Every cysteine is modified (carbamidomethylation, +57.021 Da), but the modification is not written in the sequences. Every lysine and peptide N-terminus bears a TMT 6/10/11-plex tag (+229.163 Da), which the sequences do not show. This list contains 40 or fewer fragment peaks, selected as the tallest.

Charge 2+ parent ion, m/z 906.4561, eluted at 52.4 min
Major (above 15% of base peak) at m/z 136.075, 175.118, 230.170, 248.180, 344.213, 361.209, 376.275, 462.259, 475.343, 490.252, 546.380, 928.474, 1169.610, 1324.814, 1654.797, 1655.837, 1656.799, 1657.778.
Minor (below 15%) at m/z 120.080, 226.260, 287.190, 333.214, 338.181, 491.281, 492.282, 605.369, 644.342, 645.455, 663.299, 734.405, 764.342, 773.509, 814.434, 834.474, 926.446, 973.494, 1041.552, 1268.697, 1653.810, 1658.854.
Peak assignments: 175.12 [y1], 338.18 [y2], 926.45 [y7], 287.19 [b1], 644.34 [b4], 973.49 [b7], 136.08 [immonium Y], 230.17 [cleaved tag]
Assignment: GVEELESLCEVYR (0.90)
PTMs: only the fixed ones | Formula: C75[13C]4H127N18[15N]O27S | Share of listed intensity explained: 28% | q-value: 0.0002 | Protein match: Centromere protein F (CENPF, P49454) | Position in protein: 1548-1560 | Protein's organism: Homo sapiens | Order taken from the database: V2-E4, L5-E6, L8-V11

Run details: The biological material was derived from Homo sapiens. Conditions of this sample: strain: SaOS-2; material: osteosarcoma cells; tmt mix: MST4 overexpression and empty vector control, three replicates each. Proteins were subjected to digestion with trypsin. For these measurements the instrument was Orbitrap Fusion and fragmentation was done by HCD.